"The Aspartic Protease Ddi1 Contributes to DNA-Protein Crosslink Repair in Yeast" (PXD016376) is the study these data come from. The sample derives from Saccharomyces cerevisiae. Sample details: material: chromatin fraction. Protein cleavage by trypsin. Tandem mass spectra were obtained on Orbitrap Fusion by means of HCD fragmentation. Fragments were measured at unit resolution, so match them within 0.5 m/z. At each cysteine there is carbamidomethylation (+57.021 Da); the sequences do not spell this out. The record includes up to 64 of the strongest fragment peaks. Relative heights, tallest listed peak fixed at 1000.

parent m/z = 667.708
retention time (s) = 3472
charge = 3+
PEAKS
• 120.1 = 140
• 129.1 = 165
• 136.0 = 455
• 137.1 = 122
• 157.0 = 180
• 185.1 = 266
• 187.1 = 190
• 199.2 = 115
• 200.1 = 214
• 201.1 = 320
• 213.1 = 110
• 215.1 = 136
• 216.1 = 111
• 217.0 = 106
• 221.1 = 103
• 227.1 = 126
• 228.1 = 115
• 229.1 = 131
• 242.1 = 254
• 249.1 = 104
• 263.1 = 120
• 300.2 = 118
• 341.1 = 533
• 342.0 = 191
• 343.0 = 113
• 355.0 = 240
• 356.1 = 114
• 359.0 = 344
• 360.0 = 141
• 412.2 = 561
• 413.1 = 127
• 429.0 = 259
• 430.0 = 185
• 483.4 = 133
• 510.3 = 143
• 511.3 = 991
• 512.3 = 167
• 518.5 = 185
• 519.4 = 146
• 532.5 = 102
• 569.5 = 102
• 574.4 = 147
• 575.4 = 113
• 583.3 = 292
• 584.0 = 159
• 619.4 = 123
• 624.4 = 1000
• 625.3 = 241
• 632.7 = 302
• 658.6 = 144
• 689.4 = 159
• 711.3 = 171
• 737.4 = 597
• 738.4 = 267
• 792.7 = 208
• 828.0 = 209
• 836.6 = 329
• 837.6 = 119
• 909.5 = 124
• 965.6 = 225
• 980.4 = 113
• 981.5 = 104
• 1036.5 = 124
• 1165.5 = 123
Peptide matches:
- TNK(+8)QENLEAEVLLVAVGR(+10) - almost certain, 99%
Modifications: a heavy SILAC label on K3 and a heavy SILAC label on R18 | Matched intensity: 50% | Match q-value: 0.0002 | Protein's organism: Saccharomyces cerevisiae | Measured neutral mass: 2000.102 Da | Stretches of unproven order: T1-A9
Fragment annotation: y1 185.1, y2 242.1, y3 341.1, y4 412.2, y4 isotope 413.1, y9(2+) or b8(2+) 483.4, y5 511.3, y5 isotope 512.3, b10-18(2+) or y11-18(2+) 574.4, b10(2+) or y11(2+) 583.3, y6 624.4, y6 isotope 625.3, b11(2+) 632.7, b12(2+) 689.4, y7 737.4, y7 isotope 738.4, y8 836.6, y8 isotope 837.6, y9 or b8 965.6, b9 1036.5, b10 1165.5